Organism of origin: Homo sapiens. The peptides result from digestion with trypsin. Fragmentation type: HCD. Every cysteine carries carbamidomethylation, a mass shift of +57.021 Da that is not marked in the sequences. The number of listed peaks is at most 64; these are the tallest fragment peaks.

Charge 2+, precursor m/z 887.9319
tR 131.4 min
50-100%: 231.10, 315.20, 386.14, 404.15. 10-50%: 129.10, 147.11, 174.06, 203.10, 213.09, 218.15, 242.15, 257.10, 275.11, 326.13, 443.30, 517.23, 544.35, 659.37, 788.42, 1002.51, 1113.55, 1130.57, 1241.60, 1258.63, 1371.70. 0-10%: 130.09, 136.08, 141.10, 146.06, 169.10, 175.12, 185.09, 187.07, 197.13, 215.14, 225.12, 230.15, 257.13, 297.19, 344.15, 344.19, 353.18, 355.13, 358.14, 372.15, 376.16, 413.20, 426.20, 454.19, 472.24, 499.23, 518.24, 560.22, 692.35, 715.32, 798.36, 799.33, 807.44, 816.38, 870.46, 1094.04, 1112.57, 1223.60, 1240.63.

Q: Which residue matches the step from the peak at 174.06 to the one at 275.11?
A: The separation is 101.05, consistent with threonine (T) at residue mass 101.05.

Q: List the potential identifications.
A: [+42.0106]-MTELQQDVEDTKPAK
Probability correct: 0.99

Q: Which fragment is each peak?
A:
* 129.10 = y1-H2O
* 130.09 = y1-NH3
* 141.10 = internal PA-CO
* 146.06 = a1
* 147.11 = y1
* 169.10 = internal PA
* 174.06 = b1
* 203.10 = internal TE-CO
* 213.09 = internal TE-H2O
* 218.15 = y2
* 230.15 = internal TK
* 231.10 = internal TE
* 242.15 = internal LQ
* 257.10 = b2-H2O
* 257.13 = internal QQ
* 275.11 = b2
* 297.19 = y3-H2O
* 315.20 = y3
* 326.13 = internal DVE-H2O
* 344.15 = internal DVE
* 372.15 = internal QQD
* 376.16 = a3
* 386.14 = b3-H2O
* 404.15 = b3
* 443.30 = y4
* 472.24 = internal TELQ
* 517.23 = b4
* 544.35 = y5
* 659.37 = y6
* 788.42 = y7
* 870.46 = y8-NH3
* 1002.51 = y9
* 1112.57 = y10-H2O
* 1113.55 = y10-NH3
* 1130.57 = y10
* 1240.63 = y11-H2O
* 1241.60 = y11-NH3
* 1258.63 = y11
* 1371.70 = y12

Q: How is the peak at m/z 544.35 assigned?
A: That's y5 at m/z 544.35, in other words the last 5 residues (TKPAK), charge 1+.